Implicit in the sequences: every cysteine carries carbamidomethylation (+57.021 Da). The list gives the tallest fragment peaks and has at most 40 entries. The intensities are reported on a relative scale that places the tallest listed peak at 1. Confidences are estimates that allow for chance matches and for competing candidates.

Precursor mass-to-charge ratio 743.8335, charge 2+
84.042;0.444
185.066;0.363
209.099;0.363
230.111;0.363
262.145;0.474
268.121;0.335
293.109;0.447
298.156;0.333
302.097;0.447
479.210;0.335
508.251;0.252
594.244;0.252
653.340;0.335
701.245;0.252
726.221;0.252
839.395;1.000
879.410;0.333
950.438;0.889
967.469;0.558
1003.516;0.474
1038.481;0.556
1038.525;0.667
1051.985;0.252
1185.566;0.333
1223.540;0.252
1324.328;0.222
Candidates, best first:
* GDEFAQWYEVDK [high]
Modifications: none | Monoisotopic mass: 1485.6412 Da | Error: +7.5 ppm | Share of listed intensity explained: 44% | Bonds covered: 5 of 11 | Precursor neutral mass: 1485.652 Da | Order taken from the database: G1-E3, W7-V10, D11-K12
Assigned peaks: immonium E-H2O 84.04, y2 262.15, b3 302.10, y6 839.40, y7-NH3 950.44, y7 967.47, y8 1038.48, y9 1185.57

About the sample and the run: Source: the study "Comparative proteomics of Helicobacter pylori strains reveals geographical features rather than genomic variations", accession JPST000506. The sample: organism: Helicobacter pylori. Proteins were cut into peptides with trypsin.